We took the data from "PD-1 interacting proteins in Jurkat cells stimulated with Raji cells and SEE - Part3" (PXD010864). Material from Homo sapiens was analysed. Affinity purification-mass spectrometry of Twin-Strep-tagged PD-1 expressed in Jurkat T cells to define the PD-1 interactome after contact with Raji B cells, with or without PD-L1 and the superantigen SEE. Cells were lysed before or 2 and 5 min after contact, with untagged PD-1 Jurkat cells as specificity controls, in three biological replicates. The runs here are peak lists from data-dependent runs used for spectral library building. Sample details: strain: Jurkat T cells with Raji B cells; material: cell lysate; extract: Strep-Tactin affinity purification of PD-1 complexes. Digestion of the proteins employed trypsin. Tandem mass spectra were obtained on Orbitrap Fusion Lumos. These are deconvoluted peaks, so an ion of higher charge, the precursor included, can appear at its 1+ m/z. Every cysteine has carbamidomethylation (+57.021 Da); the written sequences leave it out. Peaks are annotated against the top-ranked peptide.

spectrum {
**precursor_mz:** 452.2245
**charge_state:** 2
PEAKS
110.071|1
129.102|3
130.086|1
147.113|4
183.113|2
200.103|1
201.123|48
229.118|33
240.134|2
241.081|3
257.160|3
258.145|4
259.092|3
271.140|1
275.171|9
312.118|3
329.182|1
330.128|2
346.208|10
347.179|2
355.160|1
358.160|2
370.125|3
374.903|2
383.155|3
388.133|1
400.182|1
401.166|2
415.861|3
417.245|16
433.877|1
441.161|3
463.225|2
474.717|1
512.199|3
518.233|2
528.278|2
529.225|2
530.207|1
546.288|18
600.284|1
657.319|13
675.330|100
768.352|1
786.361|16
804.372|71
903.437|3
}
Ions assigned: 147.113 is y1+ | 275.171 is y2+ | 346.208 is y3+ | 417.245 is y4+ | 546.288 is y5+ | 675.330 is y6+ | 804.372 is y7+ | 229.118 is b2+ | 358.160 is b3+ | 129.102 is y1-H2O+ | 130.086 is y1-NH3+ | 257.160 is y2-H2O+ | 258.145 is y2-NH3+ | 329.182 is y3-NH3+ | 528.278 is y5-H2O+ | 657.319 is y6-H2O+ | 786.361 is y7-H2O+ | 201.123 is a2+ | 903.437 is p+ | 200.103 is internal AQ | 241.081 is internal EE-H2O | 259.092 is internal EE | 271.140 is internal AAQ | 312.118 is internal EEA-H2O | 330.128 is internal EEA | 370.125 is internal EEE-H2O | 388.133 is internal EEE | 400.182 is internal EAAQ | 401.166 is internal EEAA
Proposed peptide: VEEEAAQK
Posterior probability: 99%
Explained intensity: 92%
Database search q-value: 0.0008
Protein: Myosin-9 (MYH9, P35579)
Residues: 1092-1099
Protein's organism: Homo sapiens
Stretches of unproven order: none